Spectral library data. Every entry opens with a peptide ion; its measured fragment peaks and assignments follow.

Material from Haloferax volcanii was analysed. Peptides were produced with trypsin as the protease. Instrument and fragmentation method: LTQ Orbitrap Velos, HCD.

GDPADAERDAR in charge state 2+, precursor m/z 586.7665
(112.087; 39) immonium R-NH3;
(115.087; 31);
(127.050; 73);
(141.102; 148) PA-CO internal;
(158.093; 53) y1-NH3;
(169.097; 77) PA internal;
(175.119; 215) y1;
(229.130; 53) y2-NH3;
(246.156; 1000) y2;
(259.146; 59);
(270.109; 30) b3;
(284.124; 126) DPA internal;
(355.161; 32) PADA internal;
(359.186; 348) y6^2;
(361.185; 55) y3;
(400.231; 30);
(416.700; 40) y7^2;
(472.216; 120) DAER internal;
(491.739; 30) y9-H2O^2;
(492.232; 116) y9-NH3^2;
(500.258; 48) y4-NH3;
(500.745; 929) y9^2;
(561.263; 29);
(629.300; 56) y5-NH3;
(640.307; 45) PADAER internal;
(657.333; 36);
(683.348; 154);
(700.338; 108) y6-NH3;
(738.307; 38);
(755.333; 458);
(772.359; 45);
(798.372; 31);
(815.366; 197) y7-NH3;
(826.373; 29);
(843.396; 76);
(844.385; 90);
(855.398; 40);
(886.402; 234) y8-NH3;
(927.382; 92) b9;
(983.456; 39) y9-NH3
How sure: 99%

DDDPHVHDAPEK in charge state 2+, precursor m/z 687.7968
(110.072; 570) immonium H;
(129.102; 671) y1-H2O;
(130.087; 447) y1-NH3;
(147.113; 552) y1;
(199.109; 401) PE-CO internal;
(207.123; 329) PH-CO internal;
(227.104; 468) PE internal;
(231.061; 223) b2;
(235.120; 1000) PH internal;
(237.137; 208) HV internal;
(258.145; 368) y2-H2O;
(276.154; 413) y2;
(334.186; 268) PHV internal;
(343.830; 441);
(352.159; 199);
(373.209; 904) y3;
(423.198; 247) VHDA internal;
(435.703; 221);
(444.243; 607) y4;
(444.387; 229);
(444.550; 259);
(444.601; 277);
(466.734; 332) y8^2;
(467.228; 239);
(515.257; 535) y9^2;
(552.210; 246);
(580.203; 703) b5;
(586.272; 488) PHVHD internal;
(651.277; 208) a6;
(657.318; 217);
(666.314; 216);
(679.266; 293) b6;
(696.341; 277) y6;
(739.772; 208);
(795.408; 382) y7;
(931.341; 283) b8
How sure: 99%

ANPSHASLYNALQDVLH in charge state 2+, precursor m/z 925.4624
(105.485; 58);
(110.071; 692) immonium H;
(136.078; 62) immonium Y;
(136.540; 58);
(156.077; 1000) y1;
(158.093; 62) a2;
(186.087; 189) b2;
(244.091; 115) QD internal;
(269.161; 273) y2;
(322.151; 61) PSH internal;
(324.133; 67);
(349.152; 75) YNA internal;
(357.175; 76) LQD internal;
(393.189; 113) PSHA internal;
(479.238; 121) a5;
(483.266; 62);
(489.228; 89) b5-H2O;
(507.239; 97) b5;
(565.317; 66);
(575.297; 89);
(578.270; 142) b6;
(665.299; 103) b7;
(760.374; 90) b8-H2O;
(886.374; 76);
(941.443; 167) b9;
(1113.550; 73);
(1126.510; 66) b11;
(1369.099; 64);
(1485.749; 69);
(1660.306; 78)
How sure: 99%

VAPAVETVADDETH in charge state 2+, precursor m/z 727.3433
(110.071; 205) immonium H;
(141.102; 525) AP-CO internal;
(143.118; 164) a2;
(156.077; 654) y1;
(169.097; 1000) AP internal;
(171.113; 118) b2;
(201.123; 78) TV internal;
(229.117; 64) VE internal;
(239.113; 77) y2-H2O;
(240.134; 108) APA internal;
(240.171; 62) a3;
(257.125; 314) y2;
(268.166; 436) b3;
(312.155; 112) VET-H2O internal;
(330.165; 73) VET internal;
(339.203; 111) b4;
(368.155; 88) y3-H2O;
(369.211; 63);
(383.193; 69);
(386.167; 83) y3;
(397.208; 191) PAVE internal;
(480.246; 129);
(482.232; 93);
(501.195; 163) y4;
(584.350; 111);
(595.321; 65);
(612.349; 90);
(616.220; 170) y5;
(629.371; 110);
(638.367; 70);
(639.394; 72);
(655.389; 608);
(687.259; 360) y6;
(710.348; 244);
(786.327; 140) y7;
(887.376; 251) y8;
(998.402; 110) y9-H2O;
(1016.413; 215) y9;
(1115.488; 165) y10;
(1186.523; 127) y11
How sure: 99%

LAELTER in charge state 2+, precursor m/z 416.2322
(123.117; 270);
(147.112; 117);
(157.133; 585) a2;
(158.091; 194) y1-NH3;
(161.073; 92);
(171.112; 159);
(173.092; 92);
(175.119; 560) y1;
(185.129; 286) b2;
(197.128; 93) LT-H2O internal;
(215.141; 128) LT internal;
(216.123; 1000);
(246.181; 119);
(269.125; 121);
(304.164; 95) y2;
(314.174; 116) b3;
(388.181; 172) y3-NH3;
(405.209; 378) y3;
(518.294; 468) y4;
(629.331; 137) y5-H2O;
(647.336; 782) y5;
(718.375; 899) y6
How sure: 99%